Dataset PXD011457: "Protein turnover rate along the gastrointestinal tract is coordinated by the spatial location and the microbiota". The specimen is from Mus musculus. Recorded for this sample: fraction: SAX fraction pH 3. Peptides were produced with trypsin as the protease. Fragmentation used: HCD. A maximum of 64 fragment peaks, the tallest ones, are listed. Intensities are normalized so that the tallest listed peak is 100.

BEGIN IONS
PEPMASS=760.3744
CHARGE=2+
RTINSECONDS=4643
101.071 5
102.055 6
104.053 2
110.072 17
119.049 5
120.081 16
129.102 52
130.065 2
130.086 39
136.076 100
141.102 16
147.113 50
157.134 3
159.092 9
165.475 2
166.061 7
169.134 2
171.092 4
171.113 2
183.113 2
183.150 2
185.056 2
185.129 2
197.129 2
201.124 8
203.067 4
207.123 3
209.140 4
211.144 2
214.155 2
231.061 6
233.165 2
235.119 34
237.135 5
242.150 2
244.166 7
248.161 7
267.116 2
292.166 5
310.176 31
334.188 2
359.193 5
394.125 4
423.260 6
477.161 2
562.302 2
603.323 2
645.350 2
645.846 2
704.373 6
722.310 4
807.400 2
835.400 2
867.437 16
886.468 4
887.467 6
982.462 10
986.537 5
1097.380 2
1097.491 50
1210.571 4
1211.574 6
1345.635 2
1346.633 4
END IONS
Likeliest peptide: DDYTARLFDIYK
Confidence in the match: secure
PTMs: none | Molecular formula: C70H102N16O22 | Mass error: -0.8 ppm | Share of listed intensity explained: 64% | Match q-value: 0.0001 | Measured neutral mass: 1518.734 Da
Matched peaks: imm(F) 120.081 | y1-H2O 129.102 | y1-NH3 130.086 | imm(Y) 136.076 | y1 147.113 | a2 203.067 | b2 231.061 | y2-H2O 292.166 | y2 310.176 | b3 394.125 | y3 423.260 | b4-H2O 477.161 | y10^2 645.350 | y10^2 M+1 645.846 | b6 722.310 | a7 807.400 | b7 835.400 | b8 982.462 | b9 1097.491 | b10 1210.571 | b10 M+1 1211.574